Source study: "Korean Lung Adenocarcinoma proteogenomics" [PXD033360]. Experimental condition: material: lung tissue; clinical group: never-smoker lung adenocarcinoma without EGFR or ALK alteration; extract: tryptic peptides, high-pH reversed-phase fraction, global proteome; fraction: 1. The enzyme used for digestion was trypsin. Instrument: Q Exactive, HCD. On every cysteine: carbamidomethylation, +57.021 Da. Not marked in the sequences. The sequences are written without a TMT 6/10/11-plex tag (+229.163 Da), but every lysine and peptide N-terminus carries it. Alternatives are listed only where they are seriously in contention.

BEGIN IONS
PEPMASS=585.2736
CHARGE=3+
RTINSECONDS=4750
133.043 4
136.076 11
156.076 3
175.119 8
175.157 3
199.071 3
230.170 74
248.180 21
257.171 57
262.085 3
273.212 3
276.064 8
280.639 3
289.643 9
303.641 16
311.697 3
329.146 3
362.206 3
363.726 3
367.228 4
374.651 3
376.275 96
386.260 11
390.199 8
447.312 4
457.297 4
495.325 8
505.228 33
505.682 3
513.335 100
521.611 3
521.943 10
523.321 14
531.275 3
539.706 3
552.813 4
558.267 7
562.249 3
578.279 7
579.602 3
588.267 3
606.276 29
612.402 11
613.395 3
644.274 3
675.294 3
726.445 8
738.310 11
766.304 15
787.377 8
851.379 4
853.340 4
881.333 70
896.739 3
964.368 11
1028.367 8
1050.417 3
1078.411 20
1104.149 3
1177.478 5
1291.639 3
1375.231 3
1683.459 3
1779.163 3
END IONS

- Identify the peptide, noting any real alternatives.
  CDTCDM(ox)NVHK (very high)

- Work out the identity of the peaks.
  133.043 = imm(C(cam)), 230.170 = whole tag, 257.171 = y2++, 262.085 = internal TC, 276.064 = internal CD, 362.206 = a1+, 363.726 = y4++, 376.275 = y1+, 390.199 = b1+, 495.325 = y2-H2O+, 505.228 = b2+, 513.335 = y2+, 578.279 = a3+, 579.602 = p-NH3+++, 588.267 = b3-H2O+, 606.276 = b3+, 612.402 = y3+, 726.445 = y4+, 738.310 = a4+, 766.304 = b4+, 853.340 = a5+, 881.333 = b5+, 964.368 = b6-CH4SO+, 1028.367 = b6+, 1078.411 = b7-CH4SO+, 1177.478 = b8-CH4SO+

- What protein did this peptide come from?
  Protein kinase C alpha type (PRKCA, P17252), residues 132 to 141.

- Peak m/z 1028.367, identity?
  m/z 1028.367, ion b6+, the first 6 residues (CDTCDM), charge 1+.